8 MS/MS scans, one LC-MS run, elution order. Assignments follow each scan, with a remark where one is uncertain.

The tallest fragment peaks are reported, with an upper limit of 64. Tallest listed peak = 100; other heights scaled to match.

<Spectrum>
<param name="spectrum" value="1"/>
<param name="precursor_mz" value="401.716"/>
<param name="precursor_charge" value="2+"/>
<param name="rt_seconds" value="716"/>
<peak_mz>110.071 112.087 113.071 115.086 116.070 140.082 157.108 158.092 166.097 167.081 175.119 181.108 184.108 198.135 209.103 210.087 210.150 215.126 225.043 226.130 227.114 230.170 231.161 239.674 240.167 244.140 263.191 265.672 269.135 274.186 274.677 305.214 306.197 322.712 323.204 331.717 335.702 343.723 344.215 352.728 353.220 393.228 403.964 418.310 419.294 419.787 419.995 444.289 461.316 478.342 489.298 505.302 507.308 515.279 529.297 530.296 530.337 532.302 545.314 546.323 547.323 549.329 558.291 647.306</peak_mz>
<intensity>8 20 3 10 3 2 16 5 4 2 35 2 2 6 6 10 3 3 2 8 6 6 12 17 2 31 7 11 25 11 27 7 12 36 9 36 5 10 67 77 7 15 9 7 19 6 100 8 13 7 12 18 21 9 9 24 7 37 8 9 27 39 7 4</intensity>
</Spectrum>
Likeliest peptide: not identified

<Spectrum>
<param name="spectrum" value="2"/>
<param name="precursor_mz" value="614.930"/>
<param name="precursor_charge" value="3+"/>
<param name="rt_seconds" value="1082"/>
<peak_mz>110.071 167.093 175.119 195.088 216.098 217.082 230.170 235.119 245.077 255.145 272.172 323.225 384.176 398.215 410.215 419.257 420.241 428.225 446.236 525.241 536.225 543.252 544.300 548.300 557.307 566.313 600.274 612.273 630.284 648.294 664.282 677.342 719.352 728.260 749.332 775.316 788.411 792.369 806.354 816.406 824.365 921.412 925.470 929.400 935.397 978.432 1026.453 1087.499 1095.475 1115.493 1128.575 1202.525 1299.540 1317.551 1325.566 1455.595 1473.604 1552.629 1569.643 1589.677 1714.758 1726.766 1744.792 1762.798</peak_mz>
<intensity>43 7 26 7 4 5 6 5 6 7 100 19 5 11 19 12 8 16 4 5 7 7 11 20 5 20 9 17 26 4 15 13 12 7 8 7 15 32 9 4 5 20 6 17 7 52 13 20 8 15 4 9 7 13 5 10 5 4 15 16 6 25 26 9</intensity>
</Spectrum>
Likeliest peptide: (tmtpro)-DTES(ph)PHQQC(cam)SNR (confidence 95%)
Chemical formula: C63[13C]7H113N22[15N]2O30PS
Monoisotopic mass: 1841.7688 Da
Identified fragments: 110.071 [immonium H], 175.119 [y1], 420.241 [b1], 536.225 [y4], 664.282 [y5], 719.352 [b4-H3PO4], 775.316 [y6-NH3], 816.406 [b5-H3PO4], 929.400 [y7], 1026.453 [y8], 1095.475 [y9-H3PO4], 1325.566 [y11-H3PO4]

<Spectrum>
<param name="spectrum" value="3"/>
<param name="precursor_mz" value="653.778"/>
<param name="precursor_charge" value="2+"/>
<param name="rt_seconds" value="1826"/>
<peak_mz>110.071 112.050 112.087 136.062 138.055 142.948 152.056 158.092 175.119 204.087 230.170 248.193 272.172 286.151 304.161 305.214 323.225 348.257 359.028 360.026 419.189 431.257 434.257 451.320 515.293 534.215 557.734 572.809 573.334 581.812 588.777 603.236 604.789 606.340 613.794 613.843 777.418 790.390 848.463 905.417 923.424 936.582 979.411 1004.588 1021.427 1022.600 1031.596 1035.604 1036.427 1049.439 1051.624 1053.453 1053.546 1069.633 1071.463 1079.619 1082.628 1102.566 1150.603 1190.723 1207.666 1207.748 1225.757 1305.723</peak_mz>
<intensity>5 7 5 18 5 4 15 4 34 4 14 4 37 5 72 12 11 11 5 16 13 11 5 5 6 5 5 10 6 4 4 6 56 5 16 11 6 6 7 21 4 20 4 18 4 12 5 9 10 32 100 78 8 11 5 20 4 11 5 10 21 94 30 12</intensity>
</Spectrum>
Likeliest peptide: unknown

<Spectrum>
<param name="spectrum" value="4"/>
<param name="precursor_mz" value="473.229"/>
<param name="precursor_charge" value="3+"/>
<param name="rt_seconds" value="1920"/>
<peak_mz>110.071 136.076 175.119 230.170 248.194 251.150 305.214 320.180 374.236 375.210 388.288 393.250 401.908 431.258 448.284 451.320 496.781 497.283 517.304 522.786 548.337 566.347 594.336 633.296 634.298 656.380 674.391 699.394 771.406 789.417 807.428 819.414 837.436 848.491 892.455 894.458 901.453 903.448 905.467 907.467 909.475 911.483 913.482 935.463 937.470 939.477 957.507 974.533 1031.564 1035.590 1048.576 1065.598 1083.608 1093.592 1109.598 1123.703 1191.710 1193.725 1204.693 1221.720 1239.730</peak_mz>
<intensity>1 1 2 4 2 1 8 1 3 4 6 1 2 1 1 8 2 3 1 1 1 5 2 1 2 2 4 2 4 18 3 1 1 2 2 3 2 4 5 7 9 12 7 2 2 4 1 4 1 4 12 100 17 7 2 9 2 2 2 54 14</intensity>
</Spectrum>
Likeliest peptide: unassigned

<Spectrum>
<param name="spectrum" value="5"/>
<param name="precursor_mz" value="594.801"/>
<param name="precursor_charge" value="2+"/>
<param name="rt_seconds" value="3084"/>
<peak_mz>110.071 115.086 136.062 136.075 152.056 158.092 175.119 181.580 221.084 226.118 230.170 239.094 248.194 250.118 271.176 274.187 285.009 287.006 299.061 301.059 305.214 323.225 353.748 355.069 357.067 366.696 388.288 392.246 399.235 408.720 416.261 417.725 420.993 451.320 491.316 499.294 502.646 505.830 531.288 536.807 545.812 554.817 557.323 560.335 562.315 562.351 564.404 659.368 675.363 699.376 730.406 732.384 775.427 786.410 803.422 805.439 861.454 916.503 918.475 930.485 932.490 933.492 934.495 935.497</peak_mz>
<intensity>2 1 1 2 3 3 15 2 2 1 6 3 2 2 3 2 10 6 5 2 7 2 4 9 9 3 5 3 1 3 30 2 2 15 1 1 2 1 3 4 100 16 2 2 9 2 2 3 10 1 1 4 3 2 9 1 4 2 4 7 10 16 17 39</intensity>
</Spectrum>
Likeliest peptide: (tmtpro)-SVS(ph)TPSAR (confidence 50%)
Identified fragments: 158.092 [y1-NH3], 175.119 [y1], 305.214 [cleaved tag], 392.246 [b1], 491.316 [b2], 531.288 [y5], 545.812 [precursor-H3PO4++], 560.335 [b3-H3PO4], 699.376 [y7-H3PO4], 916.503 [b7-H3PO4]

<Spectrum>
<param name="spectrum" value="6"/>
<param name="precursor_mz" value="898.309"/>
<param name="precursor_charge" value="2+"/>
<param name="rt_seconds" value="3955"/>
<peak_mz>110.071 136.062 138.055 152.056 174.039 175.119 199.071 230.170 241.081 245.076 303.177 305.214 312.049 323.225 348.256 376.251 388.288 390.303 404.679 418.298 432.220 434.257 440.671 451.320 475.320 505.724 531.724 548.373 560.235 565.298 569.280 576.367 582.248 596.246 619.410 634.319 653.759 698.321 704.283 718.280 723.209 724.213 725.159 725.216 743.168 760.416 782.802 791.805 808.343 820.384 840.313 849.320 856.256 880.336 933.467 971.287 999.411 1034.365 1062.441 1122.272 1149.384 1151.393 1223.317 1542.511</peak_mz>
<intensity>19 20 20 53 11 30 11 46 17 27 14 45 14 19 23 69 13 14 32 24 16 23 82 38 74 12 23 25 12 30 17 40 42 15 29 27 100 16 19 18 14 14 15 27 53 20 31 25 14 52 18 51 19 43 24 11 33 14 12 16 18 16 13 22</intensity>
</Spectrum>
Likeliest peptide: not identified

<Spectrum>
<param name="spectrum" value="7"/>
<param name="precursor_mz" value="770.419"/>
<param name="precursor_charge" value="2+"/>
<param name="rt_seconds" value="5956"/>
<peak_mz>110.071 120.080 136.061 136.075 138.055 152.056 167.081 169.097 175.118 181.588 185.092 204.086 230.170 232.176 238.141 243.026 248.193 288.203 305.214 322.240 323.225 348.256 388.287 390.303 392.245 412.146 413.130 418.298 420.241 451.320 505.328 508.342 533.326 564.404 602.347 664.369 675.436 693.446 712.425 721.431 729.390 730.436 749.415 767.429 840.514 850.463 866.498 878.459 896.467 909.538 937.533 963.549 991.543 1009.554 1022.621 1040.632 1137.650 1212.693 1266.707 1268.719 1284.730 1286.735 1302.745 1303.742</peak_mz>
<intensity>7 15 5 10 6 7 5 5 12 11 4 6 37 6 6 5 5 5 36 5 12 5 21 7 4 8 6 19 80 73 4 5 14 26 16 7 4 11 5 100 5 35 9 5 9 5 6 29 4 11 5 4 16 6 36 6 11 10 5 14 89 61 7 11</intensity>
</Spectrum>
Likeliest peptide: (tmtpro)-DLS(ph)FLEK(tmtpro) (confidence 35%); alternatively (tmtpro)-DS(ph)LFELK(tmtpro) (confidence 20%)
Identified fragments (first sequence): 120.080 [immonium F], 305.214 [cleaved tag], 392.245 [a1], 420.241 [b1], 451.320 [y1], 505.328 [a2], 533.326 [b2], 602.347 [b3-H3PO4], 675.436 [y3-H2O], 693.446 [y3], 721.431 [precursor-H3PO4++], 749.415 [b4-H3PO4], 840.514 [y4], 909.538 [y5-H3PO4], 991.543 [b6-H3PO4], 1022.621 [y6-H3PO4]

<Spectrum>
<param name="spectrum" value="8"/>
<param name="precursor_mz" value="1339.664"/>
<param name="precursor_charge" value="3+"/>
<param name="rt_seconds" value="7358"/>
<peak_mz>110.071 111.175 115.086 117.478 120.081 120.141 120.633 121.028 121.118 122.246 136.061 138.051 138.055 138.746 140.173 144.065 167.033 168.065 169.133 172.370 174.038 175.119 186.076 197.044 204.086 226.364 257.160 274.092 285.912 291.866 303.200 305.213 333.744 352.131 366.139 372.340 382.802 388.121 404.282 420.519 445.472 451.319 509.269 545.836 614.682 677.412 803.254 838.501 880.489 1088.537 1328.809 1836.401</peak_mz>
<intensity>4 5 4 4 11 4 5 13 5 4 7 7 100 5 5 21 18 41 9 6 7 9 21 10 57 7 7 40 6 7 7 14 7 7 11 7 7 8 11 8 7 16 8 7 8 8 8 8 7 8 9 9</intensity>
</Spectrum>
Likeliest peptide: unknown

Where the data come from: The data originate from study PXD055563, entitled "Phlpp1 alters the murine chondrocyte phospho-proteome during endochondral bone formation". This sample is of Mus musculus origin. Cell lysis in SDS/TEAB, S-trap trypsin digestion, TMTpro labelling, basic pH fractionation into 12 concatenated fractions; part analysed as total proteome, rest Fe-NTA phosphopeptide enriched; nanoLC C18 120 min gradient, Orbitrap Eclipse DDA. Proteins were digested with trypsin.